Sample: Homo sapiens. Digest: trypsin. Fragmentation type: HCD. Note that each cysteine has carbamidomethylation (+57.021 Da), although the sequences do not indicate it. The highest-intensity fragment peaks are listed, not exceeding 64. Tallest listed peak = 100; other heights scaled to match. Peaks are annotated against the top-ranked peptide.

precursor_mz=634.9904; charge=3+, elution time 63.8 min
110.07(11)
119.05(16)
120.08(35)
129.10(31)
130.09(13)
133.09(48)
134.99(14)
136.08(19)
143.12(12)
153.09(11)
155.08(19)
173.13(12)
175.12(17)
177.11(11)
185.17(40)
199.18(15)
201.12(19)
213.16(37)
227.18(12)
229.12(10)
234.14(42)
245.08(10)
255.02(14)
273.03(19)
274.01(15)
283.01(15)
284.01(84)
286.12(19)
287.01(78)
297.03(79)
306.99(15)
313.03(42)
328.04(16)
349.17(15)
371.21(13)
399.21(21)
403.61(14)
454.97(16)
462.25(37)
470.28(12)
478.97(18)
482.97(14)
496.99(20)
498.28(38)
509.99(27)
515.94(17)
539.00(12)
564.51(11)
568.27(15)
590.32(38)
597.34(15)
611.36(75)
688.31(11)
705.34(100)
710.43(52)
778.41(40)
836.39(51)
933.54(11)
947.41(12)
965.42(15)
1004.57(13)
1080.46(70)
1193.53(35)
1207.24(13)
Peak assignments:
234.14  y2
349.17  y3
462.25  y4
590.32  y5
705.34  y6
836.39  y7
965.42  y8
1080.46  y9
1193.53  y10
155.08  b2
286.12  b3
399.21  b4
498.28  b5
611.36  b6
710.43  b7
129.10  y1-18
130.09  y1-17
688.31  y6-17
947.41  y8-18
371.21  a4
470.28  a5
Possible identities:
1) GPMIVLVLDEMDQLDSK 0.99
Mods: none | Molecular formula: C82H139N19O28S2 | Error: +0.8 ppm | Share of listed intensity explained: 42% | Backbone bonds with an ion: 14 of 16 | From protein: Cell division control protein 6 homolog (CDC6, Q99741) | Observed mass: 1901.949 Da